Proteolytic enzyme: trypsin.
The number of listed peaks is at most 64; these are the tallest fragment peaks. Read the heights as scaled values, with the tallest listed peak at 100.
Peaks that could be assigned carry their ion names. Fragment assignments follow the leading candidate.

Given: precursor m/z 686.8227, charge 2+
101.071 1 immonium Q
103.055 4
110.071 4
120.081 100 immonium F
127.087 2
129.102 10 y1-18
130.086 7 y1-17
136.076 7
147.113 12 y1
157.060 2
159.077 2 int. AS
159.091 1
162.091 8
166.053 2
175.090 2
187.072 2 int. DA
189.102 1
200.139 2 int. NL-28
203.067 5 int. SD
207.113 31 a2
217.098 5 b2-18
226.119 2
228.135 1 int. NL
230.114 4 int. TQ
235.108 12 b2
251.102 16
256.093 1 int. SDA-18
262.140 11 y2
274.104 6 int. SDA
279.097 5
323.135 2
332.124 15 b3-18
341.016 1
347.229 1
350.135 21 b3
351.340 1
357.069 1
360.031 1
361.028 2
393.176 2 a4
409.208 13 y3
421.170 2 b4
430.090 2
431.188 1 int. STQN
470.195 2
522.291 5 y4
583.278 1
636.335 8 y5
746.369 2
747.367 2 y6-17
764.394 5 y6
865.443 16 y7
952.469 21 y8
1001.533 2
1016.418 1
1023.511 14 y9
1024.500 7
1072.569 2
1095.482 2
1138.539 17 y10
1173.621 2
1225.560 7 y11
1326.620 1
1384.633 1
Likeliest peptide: FSDASTQNLFDK, confident, 99%
PTMs: none; Chemical formula: C60H89N15O22; Error: +0.1 ppm; Intensity explained: 80%; Order not fixed by the main ion series: none